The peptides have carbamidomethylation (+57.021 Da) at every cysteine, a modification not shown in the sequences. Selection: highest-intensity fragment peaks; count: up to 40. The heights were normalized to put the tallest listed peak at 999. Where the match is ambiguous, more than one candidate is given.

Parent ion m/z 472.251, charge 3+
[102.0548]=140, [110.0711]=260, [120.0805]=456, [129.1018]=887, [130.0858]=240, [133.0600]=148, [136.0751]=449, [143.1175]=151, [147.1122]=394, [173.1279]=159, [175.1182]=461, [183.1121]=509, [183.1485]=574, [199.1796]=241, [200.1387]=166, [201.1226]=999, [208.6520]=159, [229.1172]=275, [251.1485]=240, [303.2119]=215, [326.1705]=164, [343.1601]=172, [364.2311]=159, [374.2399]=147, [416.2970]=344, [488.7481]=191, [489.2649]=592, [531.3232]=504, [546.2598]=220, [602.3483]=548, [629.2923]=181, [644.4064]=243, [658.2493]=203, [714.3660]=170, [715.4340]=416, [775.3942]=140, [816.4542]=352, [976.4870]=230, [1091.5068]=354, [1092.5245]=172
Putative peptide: IPIDCGDIDIKR
Certainty: 99%
Modified residues: only the fixed ones | Chemical formula: C60H103N17O20S | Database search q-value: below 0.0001 | Measured neutral mass: 1413.731 Da | Stretches of unproven order: I1-I3, G6-D7
Assignments:
y1	175.1182
y2	303.2119
y3	416.2970
y3++	208.6520
y4	531.3232
y5	644.4064
y7	816.4542
y8	976.4870
y8++	488.7481
y9	1091.5068
y9++	546.2598
y3-NH3++	200.1387
a2	183.1485
internal PID	326.1705
internal PIDCGD	658.2493

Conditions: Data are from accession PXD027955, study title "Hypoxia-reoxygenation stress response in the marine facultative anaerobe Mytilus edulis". This one is from Mytilus edulis. Digestive gland mitochondria; Pro-Q Diamond phosphoprotein enrichment; short SDS-PAGE, in-gel reduction, alkylation, trypsin digestion, StageTip cleanup; nano-LC reversed phase ESI-MS/MS on Q Exactive Plus, label-free. Proteins were cut into peptides with trypsin.